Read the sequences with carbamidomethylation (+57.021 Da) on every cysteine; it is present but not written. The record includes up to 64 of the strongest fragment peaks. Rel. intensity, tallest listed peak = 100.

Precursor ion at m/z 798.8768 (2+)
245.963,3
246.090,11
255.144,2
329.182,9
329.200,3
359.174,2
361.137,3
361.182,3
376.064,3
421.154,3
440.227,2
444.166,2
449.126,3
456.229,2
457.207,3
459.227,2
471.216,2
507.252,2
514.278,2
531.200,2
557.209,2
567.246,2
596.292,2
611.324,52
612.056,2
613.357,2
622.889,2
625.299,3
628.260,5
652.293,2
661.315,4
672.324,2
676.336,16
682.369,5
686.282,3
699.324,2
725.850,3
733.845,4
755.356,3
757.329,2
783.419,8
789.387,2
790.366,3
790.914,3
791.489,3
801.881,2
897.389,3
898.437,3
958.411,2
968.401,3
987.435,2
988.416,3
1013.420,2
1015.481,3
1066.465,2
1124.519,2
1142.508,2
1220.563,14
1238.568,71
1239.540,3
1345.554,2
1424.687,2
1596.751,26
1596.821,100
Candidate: GGMLPQDDTAPGQRPG
Confidence: 99%
Also possible: none
Precursor error: +1.8 ppm
Explained intensity: 53%
Backbone bonds with an ion: 9 of 15
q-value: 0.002
Fragment ions: 1238.568 (y12), 611.324 (y6), 1596.751 (p), 676.336 (y13++), 1220.563 (y12-H2O), 246.090 (b3), 783.419 (y8), 628.260 (PQDDTA internal), 682.369 (y7), 898.437 (y9), 897.389 (b9-H2O), 968.401 (b10-H2O), 790.366 (p-NH3++), 514.278 (y5), 359.174 (b4), 440.227 (y4-NH3), 456.229 (b5), 699.324 (b7), 1066.465 (b11-NH3), 1424.687 (b14)

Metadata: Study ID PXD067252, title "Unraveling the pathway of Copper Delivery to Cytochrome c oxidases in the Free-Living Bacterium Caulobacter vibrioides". Taxonomy: Caulobacter vibrioides NA1000. Peptides were produced with trypsin as the protease. Measured on timsTOF Pro.